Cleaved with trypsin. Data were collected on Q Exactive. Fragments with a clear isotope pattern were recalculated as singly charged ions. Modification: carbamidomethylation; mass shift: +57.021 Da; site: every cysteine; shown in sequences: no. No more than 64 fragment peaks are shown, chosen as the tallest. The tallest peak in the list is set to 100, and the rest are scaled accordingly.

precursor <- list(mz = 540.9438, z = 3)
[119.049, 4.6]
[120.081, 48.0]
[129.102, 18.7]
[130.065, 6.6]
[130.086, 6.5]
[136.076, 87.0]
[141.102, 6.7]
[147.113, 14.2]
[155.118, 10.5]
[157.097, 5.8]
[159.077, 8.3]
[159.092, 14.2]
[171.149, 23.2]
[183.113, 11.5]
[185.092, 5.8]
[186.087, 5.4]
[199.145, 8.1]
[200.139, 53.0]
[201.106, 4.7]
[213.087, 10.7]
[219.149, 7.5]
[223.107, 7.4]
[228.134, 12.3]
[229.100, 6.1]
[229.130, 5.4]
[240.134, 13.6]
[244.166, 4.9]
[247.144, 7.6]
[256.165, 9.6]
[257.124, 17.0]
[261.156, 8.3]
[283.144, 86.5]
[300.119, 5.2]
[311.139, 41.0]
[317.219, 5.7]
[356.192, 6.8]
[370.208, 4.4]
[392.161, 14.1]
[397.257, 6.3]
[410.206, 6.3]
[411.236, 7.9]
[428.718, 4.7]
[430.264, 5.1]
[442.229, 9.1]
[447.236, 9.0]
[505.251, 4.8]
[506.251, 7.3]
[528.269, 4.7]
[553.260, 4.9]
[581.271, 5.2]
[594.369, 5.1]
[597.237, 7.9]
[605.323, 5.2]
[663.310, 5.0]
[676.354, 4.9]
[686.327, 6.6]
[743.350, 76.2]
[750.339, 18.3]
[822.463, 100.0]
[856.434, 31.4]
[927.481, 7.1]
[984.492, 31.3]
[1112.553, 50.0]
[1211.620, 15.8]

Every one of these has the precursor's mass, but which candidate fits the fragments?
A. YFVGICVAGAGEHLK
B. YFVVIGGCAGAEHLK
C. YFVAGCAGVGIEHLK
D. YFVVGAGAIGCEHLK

Answer: D (YFVVGAGAIGCEHLK). Count the b and y ions that match: 6 for A, 6 for B, 5 for C and 12 for D.

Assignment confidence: 99%
Fragment ions:
ion	m/z
y1 +K	147.113
y3 +HL	397.257
y5 +CE	686.327
y6 +G	743.350
y7 +I	856.434
y7²⁺	428.718
y9 +GA	984.492
y10²⁺ +A	528.269
y11 +G	1112.553
y12 +V	1211.620
b2 +YF	311.139
b3 +V	410.206
y1-H2O	129.102
y1-NH3	130.086
a2	283.144
int. VG	157.097
int. VV-CO	171.149
int. GAG	186.087
int. VV	199.145
int. FV-CO	219.149
int. VGA	228.134
int. FV	247.144
int. VVG	256.165
int. GAGA	257.124
Imm-F	120.081
Imm-Y	136.076